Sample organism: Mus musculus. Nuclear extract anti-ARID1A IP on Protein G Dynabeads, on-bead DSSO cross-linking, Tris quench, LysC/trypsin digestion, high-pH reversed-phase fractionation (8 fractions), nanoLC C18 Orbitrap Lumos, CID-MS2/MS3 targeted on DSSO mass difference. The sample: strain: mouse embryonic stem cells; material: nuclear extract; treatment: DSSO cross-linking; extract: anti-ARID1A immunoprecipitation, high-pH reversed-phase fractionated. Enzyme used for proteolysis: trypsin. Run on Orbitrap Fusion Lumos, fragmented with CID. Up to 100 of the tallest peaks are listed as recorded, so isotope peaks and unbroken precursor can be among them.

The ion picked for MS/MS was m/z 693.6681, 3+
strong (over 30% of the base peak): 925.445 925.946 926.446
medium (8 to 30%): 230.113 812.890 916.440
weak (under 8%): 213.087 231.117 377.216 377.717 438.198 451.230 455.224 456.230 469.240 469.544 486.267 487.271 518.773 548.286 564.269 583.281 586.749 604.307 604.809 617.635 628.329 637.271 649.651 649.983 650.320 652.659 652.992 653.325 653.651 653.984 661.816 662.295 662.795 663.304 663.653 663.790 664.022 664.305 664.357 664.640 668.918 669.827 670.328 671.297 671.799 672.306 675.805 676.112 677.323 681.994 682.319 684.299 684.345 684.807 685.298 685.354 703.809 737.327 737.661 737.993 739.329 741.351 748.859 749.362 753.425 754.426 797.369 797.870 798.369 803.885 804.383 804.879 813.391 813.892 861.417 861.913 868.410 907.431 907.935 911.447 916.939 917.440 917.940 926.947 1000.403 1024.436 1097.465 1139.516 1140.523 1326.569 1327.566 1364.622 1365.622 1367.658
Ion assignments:
230.113,y2 +PN
455.224,y4 +PQ
583.281,y6 +GA
741.351,y8 +GT
1326.569,y14
486.267,b4
753.425,b7 +PGI
377.216,b7++
518.773,b10++ +GPE
604.307,b12++ +GN
669.827,b13++ +M
748.859,b15++ +GT
812.890,b17++ +GA
861.417,b18++ +P
925.445,b19++ +Q
213.087,y2-NH3
438.198,y4-NH3
469.240,b4-NH3
803.885,b17-H2O++
916.440,b19-H2O++
231.117,y2 13C
377.717,b7++ 13C
456.230,y4 13C
487.271,b4 13C
604.809,b12++ 13C
670.328,b13++ 13C
749.362,b15++ 13C
754.426,b7 13C
804.383,b17-H2O++ 13C
804.879,b17-H2O++ 13C2
813.391,b17++ 13C
813.892,b17++ 13C2
861.913,b18++ 13C
916.939,b19-H2O++ 13C
917.440,b19-H2O++ 13C2
917.940,b19-H2O++ 13C3
925.946,b19++ 13C
926.446,b19++ 13C2
926.947,b19++ 13C3
1327.566,y14 13C
Interpretation: VRTEPGIGPEGNMGTGAPQPN
Chance of being right: 0.90
PTMs: none
Molecular formula: C86H139N27O31S
Error: -1.3 ppm
Intensity explained: 86%
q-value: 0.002
From protein: AT-rich interactive domain-containing protein 1A (Arid1a, A2BH40)
Residues: 1289-1309
Taxon: Mus musculus
Neutral mass: 2077.982 Da
Termini: one end was not made by the enzyme
Residues the ladder does not order: V1-E4, P5-I7, G8-E10, G11-N12, G14-T15, G16-A17, P20-N21